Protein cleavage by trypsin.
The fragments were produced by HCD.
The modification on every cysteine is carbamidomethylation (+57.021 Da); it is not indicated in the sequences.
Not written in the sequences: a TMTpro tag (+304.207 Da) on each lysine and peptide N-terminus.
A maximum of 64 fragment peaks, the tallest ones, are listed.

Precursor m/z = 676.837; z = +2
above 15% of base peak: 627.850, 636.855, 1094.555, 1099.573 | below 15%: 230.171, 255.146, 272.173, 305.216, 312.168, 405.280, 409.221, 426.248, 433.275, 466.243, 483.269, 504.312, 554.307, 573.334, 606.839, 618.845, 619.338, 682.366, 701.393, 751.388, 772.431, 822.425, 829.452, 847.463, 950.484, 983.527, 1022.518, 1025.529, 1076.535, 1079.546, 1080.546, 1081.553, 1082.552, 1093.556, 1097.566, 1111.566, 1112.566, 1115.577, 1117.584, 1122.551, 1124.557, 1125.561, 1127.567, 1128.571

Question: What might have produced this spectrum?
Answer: QAS[+79.9663]QAGPGPR (near certain, 99%)

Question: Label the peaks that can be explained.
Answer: 272.173 y(2), 426.248 y(4), 483.269 y(5), 554.307 y(6), 682.366 y(7), 433.275 b(1), 504.312 b(2), 255.146 y(2)-NH3, 312.168 y(3)-NH3, 409.221 y(4)-NH3, 466.243 y(5)-NH3, 751.388 y(8)-H3PO4, 822.425 y(9)-H3PO4, 573.334 b(3)-H3PO4, 701.393 b(4)-H3PO4, 772.431 b(5)-H3PO4, 829.452 b(6)-H3PO4, 983.527 b(8)-H3PO4, 405.280 a(1), 627.850 precursor-H3PO4++, 305.216 tag ion